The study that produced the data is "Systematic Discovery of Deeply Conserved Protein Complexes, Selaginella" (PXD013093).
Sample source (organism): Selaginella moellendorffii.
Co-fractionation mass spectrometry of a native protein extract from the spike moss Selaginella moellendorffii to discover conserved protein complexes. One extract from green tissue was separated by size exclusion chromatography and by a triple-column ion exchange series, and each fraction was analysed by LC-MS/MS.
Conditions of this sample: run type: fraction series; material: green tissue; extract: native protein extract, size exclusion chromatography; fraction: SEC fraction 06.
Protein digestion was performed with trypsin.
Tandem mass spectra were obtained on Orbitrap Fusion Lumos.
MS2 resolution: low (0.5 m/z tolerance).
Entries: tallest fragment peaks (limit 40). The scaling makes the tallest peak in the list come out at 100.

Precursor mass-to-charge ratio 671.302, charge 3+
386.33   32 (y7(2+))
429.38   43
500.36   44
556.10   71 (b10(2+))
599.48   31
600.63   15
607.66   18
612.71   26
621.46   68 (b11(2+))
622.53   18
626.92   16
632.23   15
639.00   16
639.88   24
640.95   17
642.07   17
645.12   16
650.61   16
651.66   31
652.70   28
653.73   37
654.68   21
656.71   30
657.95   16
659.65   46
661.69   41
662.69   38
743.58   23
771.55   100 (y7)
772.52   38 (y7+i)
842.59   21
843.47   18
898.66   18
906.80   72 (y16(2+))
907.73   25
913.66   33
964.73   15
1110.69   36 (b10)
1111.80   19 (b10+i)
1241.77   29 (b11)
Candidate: SIAEEAHENEMPAEPETK
Estimated confidence: 60%
Measured neutral mass: 2010.884 Da